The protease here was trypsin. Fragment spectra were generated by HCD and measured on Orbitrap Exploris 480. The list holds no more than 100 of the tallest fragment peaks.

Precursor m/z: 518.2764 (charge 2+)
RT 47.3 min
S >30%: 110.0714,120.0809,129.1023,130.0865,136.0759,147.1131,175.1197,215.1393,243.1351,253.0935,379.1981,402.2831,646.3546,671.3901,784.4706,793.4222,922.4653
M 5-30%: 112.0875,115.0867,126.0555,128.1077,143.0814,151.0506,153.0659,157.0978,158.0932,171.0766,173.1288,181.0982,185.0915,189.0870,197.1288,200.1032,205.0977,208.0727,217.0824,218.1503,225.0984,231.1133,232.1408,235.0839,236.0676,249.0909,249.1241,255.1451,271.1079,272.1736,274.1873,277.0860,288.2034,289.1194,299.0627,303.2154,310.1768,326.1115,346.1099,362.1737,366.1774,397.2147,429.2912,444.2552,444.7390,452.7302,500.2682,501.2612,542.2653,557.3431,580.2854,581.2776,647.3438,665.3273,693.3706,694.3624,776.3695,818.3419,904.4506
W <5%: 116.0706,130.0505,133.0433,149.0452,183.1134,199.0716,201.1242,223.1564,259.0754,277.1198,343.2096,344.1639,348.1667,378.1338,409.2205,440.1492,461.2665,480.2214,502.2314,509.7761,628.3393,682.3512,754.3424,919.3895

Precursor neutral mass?
Mass (neutral) 1034.538 Da, computed as (m/z − 1.00728) × 2.

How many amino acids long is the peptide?
Length: 8 residues.

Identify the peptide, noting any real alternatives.
IEFEDVRK (confidence 99%)

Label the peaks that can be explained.
112.0875	immonium R-NH3
120.0809	immonium F
129.1023	y1-H2O+
130.0865	y1-NH3+
147.1131	y1+
215.1393	a2+
243.1351	b2+
303.2154	y2+
397.2147	y6++
402.2831	y3+
452.7302	y7-H2O++
628.3393	y5-H2O+
646.3546	y5+
793.4222	y6+
904.4506	y7-H2O+
922.4653	y7+

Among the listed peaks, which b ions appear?
b2.

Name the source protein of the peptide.
Pentatricopeptide repeat-containing protein 2 (A0A8R2AFI7), residues 321 to 328.

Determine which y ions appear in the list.
y1, y2, y3, y5, y6 and y7.